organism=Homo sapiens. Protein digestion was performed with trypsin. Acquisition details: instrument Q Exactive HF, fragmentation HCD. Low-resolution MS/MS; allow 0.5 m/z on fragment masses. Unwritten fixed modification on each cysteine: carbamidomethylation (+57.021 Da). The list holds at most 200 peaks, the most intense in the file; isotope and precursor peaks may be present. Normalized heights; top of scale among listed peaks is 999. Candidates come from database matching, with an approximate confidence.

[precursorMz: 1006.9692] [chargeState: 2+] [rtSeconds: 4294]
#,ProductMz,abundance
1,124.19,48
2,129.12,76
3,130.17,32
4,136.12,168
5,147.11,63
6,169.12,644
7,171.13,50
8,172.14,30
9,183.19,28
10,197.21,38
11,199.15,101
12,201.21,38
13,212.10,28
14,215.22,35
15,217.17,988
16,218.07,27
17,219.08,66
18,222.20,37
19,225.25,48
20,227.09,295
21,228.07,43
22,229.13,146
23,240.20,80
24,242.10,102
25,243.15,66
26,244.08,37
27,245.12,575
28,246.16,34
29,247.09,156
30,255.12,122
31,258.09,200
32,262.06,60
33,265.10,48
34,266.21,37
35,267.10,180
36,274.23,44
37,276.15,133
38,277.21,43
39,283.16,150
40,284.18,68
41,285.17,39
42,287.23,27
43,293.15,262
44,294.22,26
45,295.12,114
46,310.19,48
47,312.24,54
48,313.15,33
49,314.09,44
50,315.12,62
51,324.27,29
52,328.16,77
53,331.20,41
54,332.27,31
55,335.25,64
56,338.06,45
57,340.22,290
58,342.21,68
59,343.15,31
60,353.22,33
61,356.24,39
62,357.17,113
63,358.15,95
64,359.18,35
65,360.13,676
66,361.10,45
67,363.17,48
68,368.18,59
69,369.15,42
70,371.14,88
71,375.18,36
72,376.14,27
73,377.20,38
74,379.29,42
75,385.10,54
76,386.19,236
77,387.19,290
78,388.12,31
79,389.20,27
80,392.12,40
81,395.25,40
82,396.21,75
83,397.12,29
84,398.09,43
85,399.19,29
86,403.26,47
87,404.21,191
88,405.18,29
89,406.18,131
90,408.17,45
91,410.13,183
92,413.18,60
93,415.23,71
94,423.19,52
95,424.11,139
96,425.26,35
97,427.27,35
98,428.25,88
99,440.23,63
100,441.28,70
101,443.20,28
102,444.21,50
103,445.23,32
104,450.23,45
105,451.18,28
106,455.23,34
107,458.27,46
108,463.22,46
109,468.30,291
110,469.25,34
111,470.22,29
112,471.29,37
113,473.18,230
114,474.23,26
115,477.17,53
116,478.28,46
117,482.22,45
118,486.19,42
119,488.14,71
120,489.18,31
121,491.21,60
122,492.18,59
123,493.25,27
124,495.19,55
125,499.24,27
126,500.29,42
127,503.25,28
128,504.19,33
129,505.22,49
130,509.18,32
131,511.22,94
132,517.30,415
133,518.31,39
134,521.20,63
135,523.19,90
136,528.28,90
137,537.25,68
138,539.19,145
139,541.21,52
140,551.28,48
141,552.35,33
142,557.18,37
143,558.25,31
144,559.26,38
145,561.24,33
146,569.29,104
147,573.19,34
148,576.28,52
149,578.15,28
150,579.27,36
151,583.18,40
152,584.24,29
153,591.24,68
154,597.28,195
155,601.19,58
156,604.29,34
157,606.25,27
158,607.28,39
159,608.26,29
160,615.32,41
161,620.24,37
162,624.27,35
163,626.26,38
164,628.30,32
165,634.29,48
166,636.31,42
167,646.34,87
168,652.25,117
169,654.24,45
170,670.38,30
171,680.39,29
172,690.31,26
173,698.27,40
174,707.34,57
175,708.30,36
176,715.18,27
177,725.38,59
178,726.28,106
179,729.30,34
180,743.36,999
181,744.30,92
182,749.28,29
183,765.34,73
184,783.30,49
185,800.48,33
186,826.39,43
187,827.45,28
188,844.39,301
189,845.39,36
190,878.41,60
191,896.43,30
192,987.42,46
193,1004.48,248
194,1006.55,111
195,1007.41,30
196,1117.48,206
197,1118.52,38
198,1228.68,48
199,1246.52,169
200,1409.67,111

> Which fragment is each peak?
* 147.11 = y1
* 276.15 = y2
* 404.21 = y3
* 517.30 = y4
* 646.34 = y5
* 743.36 = y6
* 844.39 = y7
* 1004.48 = y8
* 1117.48 = y9
* 1246.52 = y10
* 1409.67 = y11
* 245.12 = b2
* 358.15 = b3
* 473.18 = b4
* 604.29 = b5
* 896.43 = b7
* 258.09 = y2-H2O
* 386.19 = y3-H2O
* 387.19 = y3-NH3
* 499.24 = y4-H2O
* 500.29 = y4-NH3
* 628.30 = y5-H2O
* 725.38 = y6-H2O
* 726.28 = y6-NH3
* 826.39 = y7-H2O
* 987.42 = y8-NH3
* 227.09 = b2-H2O
* 340.22 = b3-H2O
* 455.23 = b4-H2O
* 749.28 = b6-H2O
* 878.41 = b7-H2O
* 217.17 = a2
* 576.28 = a5
* 136.12 = imm(Y)
* 388.12 = y3-NH3 M+1
* 405.18 = y3 M+1
* 474.23 = b4 M+1
* 518.31 = y4 M+1
* 744.30 = y6 M+1
* 845.39 = y7 M+1
* 1118.52 = y9 M+1

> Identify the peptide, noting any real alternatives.
LMLDMYELCTPELQEK, 99%

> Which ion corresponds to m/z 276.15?
m/z 276.15, ion y2, the last 2 residues (EK), charge 1+.

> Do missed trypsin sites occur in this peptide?
Zero missed sites.

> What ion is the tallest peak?
m/z: 743.36 | Ion: y6 | Description: the last 6 residues (PELQEK), charge 1+